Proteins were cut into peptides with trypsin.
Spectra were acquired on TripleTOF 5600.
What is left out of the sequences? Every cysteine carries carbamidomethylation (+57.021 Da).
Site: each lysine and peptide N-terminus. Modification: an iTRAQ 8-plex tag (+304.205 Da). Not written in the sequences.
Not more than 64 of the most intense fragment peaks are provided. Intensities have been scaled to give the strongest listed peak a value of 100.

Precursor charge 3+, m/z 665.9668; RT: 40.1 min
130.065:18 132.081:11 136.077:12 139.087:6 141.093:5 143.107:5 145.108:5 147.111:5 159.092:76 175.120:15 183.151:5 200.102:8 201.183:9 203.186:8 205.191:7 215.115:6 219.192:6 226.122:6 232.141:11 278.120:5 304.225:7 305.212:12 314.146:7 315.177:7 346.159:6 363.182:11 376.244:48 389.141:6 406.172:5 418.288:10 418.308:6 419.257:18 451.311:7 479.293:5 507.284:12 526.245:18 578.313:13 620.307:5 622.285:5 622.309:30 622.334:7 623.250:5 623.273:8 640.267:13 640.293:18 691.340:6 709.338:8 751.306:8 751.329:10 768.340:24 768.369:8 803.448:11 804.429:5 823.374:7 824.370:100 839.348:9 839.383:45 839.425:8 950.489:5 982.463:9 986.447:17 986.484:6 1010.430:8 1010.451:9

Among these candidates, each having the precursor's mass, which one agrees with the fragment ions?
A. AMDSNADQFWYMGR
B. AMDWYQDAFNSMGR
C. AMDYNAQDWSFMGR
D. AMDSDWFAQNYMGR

Candidate D: AMDSDWFAQNYMGR.

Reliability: 0.99
Marked peaks: y1 +R at 175.120, y2 +G at 232.141, y3 +M at 363.182, y4 +Y at 526.245, y5 +N at 640.293, y6 +Q at 768.340, y7 +A at 839.383, y8 +F at 986.447, b1 +A at 376.244, b2 +M at 507.284, b3 +D at 622.309, b4 +S at 709.338, b5 +D at 824.370, b6 +W at 1010.451, y2-NH3 at 215.115, y3-NH3 at 346.159, y5-NH3 at 623.250, y6-NH3 at 751.329, b4-H2O at 691.340, a2 at 479.293, a6 at 982.463, int AQ at 200.102, int AQN at 314.146, int QNY at 406.172, immonium Y at 136.077, immonium W at 159.092, whole tag at 305.212